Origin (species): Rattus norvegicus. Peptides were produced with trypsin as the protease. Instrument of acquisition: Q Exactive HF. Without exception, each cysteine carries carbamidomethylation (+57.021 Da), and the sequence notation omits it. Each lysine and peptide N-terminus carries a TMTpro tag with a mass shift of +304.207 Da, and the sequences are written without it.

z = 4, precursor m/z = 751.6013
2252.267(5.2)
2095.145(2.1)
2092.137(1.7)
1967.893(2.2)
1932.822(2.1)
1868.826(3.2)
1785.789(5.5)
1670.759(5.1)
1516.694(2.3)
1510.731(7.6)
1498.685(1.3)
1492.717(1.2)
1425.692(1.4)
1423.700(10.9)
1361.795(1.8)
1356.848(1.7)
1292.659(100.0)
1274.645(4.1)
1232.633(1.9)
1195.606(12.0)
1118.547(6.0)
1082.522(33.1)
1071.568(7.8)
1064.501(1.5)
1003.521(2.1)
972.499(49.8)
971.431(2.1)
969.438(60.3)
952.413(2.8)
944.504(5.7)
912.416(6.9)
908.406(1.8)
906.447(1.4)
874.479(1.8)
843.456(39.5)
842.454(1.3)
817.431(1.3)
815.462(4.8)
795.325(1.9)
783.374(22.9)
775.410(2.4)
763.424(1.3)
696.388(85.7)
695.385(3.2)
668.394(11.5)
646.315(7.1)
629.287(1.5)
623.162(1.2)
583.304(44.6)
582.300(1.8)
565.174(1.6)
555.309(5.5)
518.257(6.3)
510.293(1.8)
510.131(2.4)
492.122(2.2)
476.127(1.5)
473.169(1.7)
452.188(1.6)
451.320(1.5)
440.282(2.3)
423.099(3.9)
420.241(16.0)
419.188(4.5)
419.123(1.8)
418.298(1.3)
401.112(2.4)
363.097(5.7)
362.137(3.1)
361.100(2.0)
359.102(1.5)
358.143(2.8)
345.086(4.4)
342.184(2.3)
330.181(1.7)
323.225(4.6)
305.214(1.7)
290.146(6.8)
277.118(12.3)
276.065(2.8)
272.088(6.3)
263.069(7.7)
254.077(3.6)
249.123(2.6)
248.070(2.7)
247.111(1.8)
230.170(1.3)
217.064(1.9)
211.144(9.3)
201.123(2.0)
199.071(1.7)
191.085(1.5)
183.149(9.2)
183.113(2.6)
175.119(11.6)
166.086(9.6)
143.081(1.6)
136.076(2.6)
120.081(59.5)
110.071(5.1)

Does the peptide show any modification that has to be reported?
Yes. Modification(s): oxidation on M7.

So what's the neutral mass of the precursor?
The m/z less the proton mass (1.00728), all multiplied by 4, is 3002.376 Da.

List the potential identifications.
DYIFEVM(+15.99)DCSMPLIGEHQVEDR, 99%

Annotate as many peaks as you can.
1292.659 is y11 | 696.388 is b3 | 969.438 is y8 | 120.081 is immonium F | 972.499 is b5 | 583.304 is b2 | 843.456 is b4 | 1082.522 is y9 | 783.374 is y6 | 420.241 is b1 | 277.118 is int FE | 1195.606 is y10 | 175.119 is y1 | 668.394 is a3 | 1423.700 is y12 | 211.144 is int PL | 183.149 is int PL-CO | 1071.568 is b6 | 263.069 is int M(+15.99)D | 1510.731 is y13 | 646.315 is y5 | 912.416 is y7 | 290.146 is y2 | 518.257 is y4 | 363.097 is int DCS | 944.504 is a5 | 555.309 is a2 | 1785.789 is y15 | 110.071 is immonium H | 1670.759 is y14 | 815.462 is a4 | 419.188 is y3 | 345.086 is int DCS-H2O | 1274.645 is y11-H2O | 423.099 is int M(+15.99)DC | 1868.826 is y16-CH4SO | 362.137 is int VM(+15.99)D | 276.065 is int DC | 952.413 is y8-NH3 | 248.070 is int CS | 136.076 is immonium Y | 249.123 is int FE-CO | 510.131 is int M(+15.99)DCS | 342.184 is int MPL | 1516.694 is b10-CH4SO | 1967.893 is y17-CH4SO | 1932.822 is y16 | 247.111 is int VM(+15.99) | 510.293 is int PLIGE | 305.214 is intact tag | 452.188 is int GEHQ | 629.287 is y5-NH3 | 1492.717 is y13-H2O

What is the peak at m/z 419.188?
The signal at m/z 419.188 corresponds to y3, namely the last 3 residues (EDR), charge 1+.

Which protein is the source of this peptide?
Synapsin-2 (Syn2, Q63537), residues 383 to 404.

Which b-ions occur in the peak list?
b1, b2, b3, b4, b5 and b6.

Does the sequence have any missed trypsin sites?
Missed cleavages: none.